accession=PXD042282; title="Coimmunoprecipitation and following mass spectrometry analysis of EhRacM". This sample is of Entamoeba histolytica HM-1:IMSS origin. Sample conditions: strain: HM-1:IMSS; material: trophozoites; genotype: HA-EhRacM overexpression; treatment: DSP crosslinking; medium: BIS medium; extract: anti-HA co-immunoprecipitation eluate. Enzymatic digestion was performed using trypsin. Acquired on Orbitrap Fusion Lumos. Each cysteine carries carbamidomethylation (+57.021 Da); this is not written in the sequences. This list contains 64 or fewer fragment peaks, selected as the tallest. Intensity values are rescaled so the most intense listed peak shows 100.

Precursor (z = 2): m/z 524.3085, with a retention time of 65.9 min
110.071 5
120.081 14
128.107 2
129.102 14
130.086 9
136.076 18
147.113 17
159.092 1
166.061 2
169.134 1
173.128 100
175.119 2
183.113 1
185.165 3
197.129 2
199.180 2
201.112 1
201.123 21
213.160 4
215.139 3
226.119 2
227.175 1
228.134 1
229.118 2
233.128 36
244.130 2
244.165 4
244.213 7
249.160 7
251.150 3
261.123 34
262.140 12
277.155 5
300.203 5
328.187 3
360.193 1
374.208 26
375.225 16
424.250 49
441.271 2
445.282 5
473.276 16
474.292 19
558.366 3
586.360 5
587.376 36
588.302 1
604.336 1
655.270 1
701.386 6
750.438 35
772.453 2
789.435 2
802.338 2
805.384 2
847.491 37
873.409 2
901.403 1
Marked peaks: 147.113 = y1 +K, 262.140 = y2 +D, 375.225 = y3 +L, 474.292 = y4 +V, 587.376 = y5 +I, 750.438 = y6 +Y, 847.491 = y7 +P, 424.250 = y7(2+), 201.123 = b2 +SL, 129.102 = y1-H2O, 130.086 = y1-NH3, 244.130 = y2-H2O, 183.113 = b2-H2O, 173.128 = a2, 185.165 = IV-CO internal, 213.160 = IV internal, 229.118 = LD internal, 233.128 = PY-CO internal, 249.160 = YI-CO internal, 261.123 = PY internal, 277.155 = YI internal, 328.187 = VLD internal, 374.208 = LPY internal, 441.271 = IVLD internal, 473.276 = PYIV internal, 586.360 = PYIVL internal, 701.386 = PYIVLD internal, 136.076 = imm. Y
Ranked matches:
1. SLPYIVLDK - secure
Modified residues: none | Error: +1.2 ppm | Explained intensity: 87% | Cleavages seen: 7 of 8 | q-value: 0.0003 | Taxon: Entamoeba histolytica